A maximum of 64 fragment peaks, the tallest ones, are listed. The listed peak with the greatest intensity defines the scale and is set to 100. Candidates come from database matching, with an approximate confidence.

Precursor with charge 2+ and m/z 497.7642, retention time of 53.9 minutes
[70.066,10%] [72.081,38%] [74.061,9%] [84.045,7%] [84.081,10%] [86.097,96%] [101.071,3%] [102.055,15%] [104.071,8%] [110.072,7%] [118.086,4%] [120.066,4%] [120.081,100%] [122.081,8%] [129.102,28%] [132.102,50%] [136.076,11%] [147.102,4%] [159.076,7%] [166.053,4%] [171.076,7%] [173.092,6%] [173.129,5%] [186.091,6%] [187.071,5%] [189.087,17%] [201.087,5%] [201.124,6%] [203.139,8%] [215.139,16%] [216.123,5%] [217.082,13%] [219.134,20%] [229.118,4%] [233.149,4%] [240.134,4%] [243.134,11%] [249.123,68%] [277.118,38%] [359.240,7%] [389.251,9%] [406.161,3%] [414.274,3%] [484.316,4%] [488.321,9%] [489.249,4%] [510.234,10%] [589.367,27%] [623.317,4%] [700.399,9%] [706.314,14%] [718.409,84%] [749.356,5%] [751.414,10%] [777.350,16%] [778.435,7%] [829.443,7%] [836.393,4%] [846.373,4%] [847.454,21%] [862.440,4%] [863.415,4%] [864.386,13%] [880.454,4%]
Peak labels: y1 +L = 132.10, y2 +T = 233.15, y3 +R = 389.25, y4 +V = 488.32, y5 +T = 589.37, y6 +E = 718.41, y7 +E = 847.45, b2 +FE = 277.12, b3 +E = 406.16, y2-18 = 215.14, y6-18 = 700.40, y7-18 = 829.44, a2 = 249.12, parent-17^2+ = 489.25, TV-28 internal = 173.13, TV internal = 201.12, imm(V) = 72.08, imm(T) = 74.06, imm(E-18) = 84.05, imm(L/I) = 86.10, imm(E) = 102.06, imm(F) = 120.08
Candidates, best first:
1. FEETVRTL, 0.99
Modified residues: none | Formula: C44H71N11O15 | Theoretical neutral mass: 993.5131 Da | Backbone bonds with an ion: 7 of 7 | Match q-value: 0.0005 | Protein: Golgin subfamily A member 7 (GOLGA7, Q7Z5G4) | Stretches of unproven order: none

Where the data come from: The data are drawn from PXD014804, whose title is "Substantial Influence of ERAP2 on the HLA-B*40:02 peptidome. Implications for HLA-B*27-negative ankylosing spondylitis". Sample organism: Homo sapiens. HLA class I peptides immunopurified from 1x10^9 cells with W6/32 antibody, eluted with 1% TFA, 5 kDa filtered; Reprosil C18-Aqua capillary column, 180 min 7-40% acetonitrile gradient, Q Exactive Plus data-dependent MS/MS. Sample conditions: strain: HMy2.C1R transfected with HLA-B*40:02; material: B lymphoblastoid cells; extract: HLA class I-bound peptides (W6/32 immunoaffinity, acid elution). No protease was added before measurement. Ions fragmented via HCD.